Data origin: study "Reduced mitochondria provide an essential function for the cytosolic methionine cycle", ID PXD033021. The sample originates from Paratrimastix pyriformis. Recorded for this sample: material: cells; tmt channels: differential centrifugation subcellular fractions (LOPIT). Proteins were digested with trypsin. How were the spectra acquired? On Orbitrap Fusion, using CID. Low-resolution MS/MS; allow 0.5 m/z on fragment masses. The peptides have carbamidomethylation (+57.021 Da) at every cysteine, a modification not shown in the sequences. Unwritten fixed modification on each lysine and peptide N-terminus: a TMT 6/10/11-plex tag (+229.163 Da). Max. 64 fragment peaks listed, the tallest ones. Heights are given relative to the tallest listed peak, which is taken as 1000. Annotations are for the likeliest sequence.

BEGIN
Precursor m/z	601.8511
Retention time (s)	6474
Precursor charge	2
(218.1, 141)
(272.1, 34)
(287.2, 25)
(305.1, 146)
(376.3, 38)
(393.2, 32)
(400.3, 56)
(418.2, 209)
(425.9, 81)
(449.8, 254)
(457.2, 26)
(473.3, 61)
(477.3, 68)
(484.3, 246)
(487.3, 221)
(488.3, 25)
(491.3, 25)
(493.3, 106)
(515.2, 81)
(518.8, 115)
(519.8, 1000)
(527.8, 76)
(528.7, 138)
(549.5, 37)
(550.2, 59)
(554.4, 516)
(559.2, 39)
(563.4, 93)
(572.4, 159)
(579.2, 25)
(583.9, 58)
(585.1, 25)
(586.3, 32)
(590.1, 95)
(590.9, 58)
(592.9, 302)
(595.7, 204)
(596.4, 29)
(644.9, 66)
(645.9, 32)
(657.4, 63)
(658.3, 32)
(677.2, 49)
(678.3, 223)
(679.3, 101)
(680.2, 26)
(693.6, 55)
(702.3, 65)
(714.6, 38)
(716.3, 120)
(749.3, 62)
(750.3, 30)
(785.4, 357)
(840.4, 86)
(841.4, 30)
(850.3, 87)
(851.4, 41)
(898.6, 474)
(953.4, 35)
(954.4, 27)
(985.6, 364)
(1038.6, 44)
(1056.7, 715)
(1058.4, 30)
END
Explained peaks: 218.1 is y2, 305.1 is y3, 418.2 is y4, 716.3 is y7, 487.3 is b3, 657.4 is b5, 785.4 is b6, 898.6 is b7, 985.6 is b8, 1056.7 is b9, 287.2 is y3-18, 400.3 is y4-18, 586.3 is y6-17, 1038.6 is b9-18, 572.4 is a4, 592.9 is p-18^2, 488.3 is b3+i, 658.3 is b5+i
Putative peptide: ASVLGQLSAQ (near certain, 99%)
Mods: only the fixed ones; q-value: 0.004; Measured neutral mass: 1201.688 Da; Cleavage: one end was not made by the enzyme; Residues whose order the peaks leave open: A1-V3, L4-G5